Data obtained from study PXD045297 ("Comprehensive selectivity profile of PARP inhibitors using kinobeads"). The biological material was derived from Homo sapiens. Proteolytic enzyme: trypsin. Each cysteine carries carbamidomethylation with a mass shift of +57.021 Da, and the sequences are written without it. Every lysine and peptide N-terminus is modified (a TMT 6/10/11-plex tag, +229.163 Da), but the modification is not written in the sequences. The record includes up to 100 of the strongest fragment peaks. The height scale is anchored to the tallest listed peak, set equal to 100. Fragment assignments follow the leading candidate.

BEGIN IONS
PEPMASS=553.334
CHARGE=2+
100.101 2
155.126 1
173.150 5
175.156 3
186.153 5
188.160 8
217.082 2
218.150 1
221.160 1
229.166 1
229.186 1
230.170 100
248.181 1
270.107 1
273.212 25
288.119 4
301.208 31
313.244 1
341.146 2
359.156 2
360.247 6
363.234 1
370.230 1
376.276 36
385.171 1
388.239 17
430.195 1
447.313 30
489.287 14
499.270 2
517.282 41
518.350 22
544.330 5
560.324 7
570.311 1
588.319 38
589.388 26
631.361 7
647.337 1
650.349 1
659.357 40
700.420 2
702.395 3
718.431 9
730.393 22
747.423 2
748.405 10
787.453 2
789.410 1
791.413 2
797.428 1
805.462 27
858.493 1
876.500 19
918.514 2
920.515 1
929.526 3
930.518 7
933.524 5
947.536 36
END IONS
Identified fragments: y(1) +K at 376.276 | y(2) +A at 447.313 | y(3) +A at 518.350 | y(4) +A at 589.388 | y(5) +E at 718.431 | y(6) +S at 805.462 | b(1) +A at 301.208 | b(2) +S at 388.239 | b(3) +E at 517.282 | b(4) +A at 588.319 | b(5) +A at 659.357 | b(6) +A at 730.393 | y(5)-H2O at 700.420 | y(6)-H2O at 787.453 | b(2)-H2O at 370.230 | b(3)-H2O at 499.270 | b(4)-H2O at 570.311 | a(1) at 273.212 | a(2) at 360.247 | a(3) at 489.287 | a(4) at 560.324 | a(5) at 631.361 | a(6) at 702.395 | precursor-H2O^2 at 544.330 | int SE at 217.082 | int SEA-H2O at 270.107 | int SEA at 288.119 | int SEAA at 359.156 | intact tag at 230.170
Best candidate: ASEAAAK (99%)
Modified residues: only the fixed ones
Explained intensity: 80%
Bond coverage: 6 of 6
From protein: AP2-associated protein kinase 1 (AAK1, Q2M2I8)
Residues: 339-345
Organism: Homo sapiens
Measured neutral mass: 1104.653 Da
Stretches of unproven order: none